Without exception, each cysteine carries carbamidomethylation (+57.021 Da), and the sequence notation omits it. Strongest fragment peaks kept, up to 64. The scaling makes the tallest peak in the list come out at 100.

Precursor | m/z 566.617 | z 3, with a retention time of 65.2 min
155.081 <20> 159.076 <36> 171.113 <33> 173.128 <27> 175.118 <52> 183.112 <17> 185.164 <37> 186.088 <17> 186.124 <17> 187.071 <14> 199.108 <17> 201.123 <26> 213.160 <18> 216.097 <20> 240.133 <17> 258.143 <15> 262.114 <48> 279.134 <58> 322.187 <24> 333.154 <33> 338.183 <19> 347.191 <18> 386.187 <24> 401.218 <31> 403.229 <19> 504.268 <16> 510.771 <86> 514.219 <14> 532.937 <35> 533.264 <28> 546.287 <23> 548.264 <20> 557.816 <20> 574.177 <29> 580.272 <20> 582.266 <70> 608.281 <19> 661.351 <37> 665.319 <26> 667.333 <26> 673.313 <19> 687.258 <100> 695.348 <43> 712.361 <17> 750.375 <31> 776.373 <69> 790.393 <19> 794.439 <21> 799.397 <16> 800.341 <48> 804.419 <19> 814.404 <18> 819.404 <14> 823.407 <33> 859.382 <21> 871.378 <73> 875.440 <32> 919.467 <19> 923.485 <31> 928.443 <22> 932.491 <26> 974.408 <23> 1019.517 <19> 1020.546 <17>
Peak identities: 171.11 is a2+; 199.11 is b2+; 504.27 is y4+; 532.94 is y14+++; 665.32 is y11++; 667.33 is y5+; 750.38 is y13++; 776.37 is b14++; 790.39 is y14-NH3++; 814.40 is y6+; 928.44 is y7+
Peptide: TPGLSADKNFYLEDK
Probability: 90%
Modified residues: none | Chemical formula: C76H116N18O26 | Species: Cricetulus griseus | Residues whose order the peaks leave open: G3-L4, S5-K8, L12-D14

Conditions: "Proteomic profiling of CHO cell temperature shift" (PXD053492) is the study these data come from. The specimen is from Cricetulus griseus. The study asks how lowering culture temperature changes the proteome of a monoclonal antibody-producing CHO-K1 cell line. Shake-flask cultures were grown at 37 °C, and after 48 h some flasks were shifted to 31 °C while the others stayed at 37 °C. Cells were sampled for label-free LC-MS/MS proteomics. Sample conditions: strain: CHO-K1 (monoclonal antibody producing); material: cells; medium: SFM-II; treatment: temperature shift to 31 °C. Digestion was done with trypsin. Fragmentation: HCD; instrument: Orbitrap Eclipse.